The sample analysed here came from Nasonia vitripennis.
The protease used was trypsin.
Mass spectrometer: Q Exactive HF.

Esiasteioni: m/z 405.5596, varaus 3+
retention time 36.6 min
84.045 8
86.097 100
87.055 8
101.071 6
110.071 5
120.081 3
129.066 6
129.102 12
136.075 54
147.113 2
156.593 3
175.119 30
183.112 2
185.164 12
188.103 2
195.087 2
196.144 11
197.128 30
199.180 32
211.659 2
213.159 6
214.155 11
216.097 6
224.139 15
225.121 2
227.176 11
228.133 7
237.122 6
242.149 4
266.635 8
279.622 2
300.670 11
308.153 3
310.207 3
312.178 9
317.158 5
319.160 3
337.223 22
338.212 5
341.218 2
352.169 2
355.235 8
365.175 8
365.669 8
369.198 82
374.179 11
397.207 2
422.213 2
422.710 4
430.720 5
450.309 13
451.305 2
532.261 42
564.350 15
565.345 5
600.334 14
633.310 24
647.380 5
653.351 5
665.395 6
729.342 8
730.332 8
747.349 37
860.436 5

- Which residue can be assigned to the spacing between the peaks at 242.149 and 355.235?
  It works out to 113.086, which fits leucine or isoleucine (L/I) (residue mass 113.084).

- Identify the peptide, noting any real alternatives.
  QLLINTYGHR, probability 99%

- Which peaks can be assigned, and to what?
  immonium Q-NH3	84.05
immonium L/I	86.10
immonium N	87.06
a1	101.07
immonium H	110.07
immonium Y	136.08
y2^2	156.59
y1	175.12
internal NT-CO	188.10
internal GH	195.09
internal LL-CO	199.18
a2	214.16
internal NT	216.10
b2-H2O	224.14
b2-NH3	225.12
internal LL	227.18
internal IN	228.13
b2	242.15
y4^2	266.64
y5-H2O^2	308.15
y2	312.18
y5^2	317.16
b3-H2O	337.22
internal LIN	341.22
y3-NH3	352.17
b3	355.24
y6-H2O^2	365.18
y6-NH3^2	365.67
y3	369.20
y6^2	374.18
y7-NH3^2	422.21
y7^2	430.72
b4-H2O	450.31
y4	532.26
b5-H2O	564.35
y5	633.31
b6-H2O	665.40
y6-H2O	729.34
y6-NH3	730.33
y6	747.35
y7	860.44

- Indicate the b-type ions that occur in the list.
  b2 and b3.

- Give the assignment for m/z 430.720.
  Identity of m/z 430.720: y7^2 - the last 7 residues (INTYGHR), charge 2+.